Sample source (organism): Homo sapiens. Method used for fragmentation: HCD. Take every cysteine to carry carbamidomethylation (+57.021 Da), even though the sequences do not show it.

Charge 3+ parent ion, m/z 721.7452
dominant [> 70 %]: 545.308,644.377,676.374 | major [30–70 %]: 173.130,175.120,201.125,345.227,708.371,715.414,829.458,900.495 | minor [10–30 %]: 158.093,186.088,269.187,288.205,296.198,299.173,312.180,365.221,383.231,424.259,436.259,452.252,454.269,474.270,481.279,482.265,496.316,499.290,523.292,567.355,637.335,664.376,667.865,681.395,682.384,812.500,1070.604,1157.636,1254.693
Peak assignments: 175.120 = y1 +R | 288.205 = y2 +I | 345.227 = y3 +G | 474.270 = y4 +E | 545.308 = y5 +A | 644.377 = y6 +V | 715.414 = y7 +A | 829.458 = y8 +N | 900.495 = y9 +A | 1070.604 = y11 +GL | 1157.636 = y12 +S | 1254.693 = y13 +P | 676.374 = y14^2 +P | 201.125 = b2 +SL | 812.500 = b8 | 158.093 = y1-17 | 667.865 = y14-17^2 | 296.198 = b3-18 | 383.231 = b4-18 | 496.316 = b5-18 | 567.355 = b6-18 | 681.395 = b7-18 | 682.384 = b7-17 | 173.130 = a2 | 186.088 = internal AN | 299.173 = internal LAN | 452.252 = internal PPSGL | 523.292 = internal PPSGLA
Best candidate: SLISLANLPPSGLANAVAEGIR
Confidence in the match: almost certain, 99%
Order taken from the database: S1-L2, I3-L8, G12-L13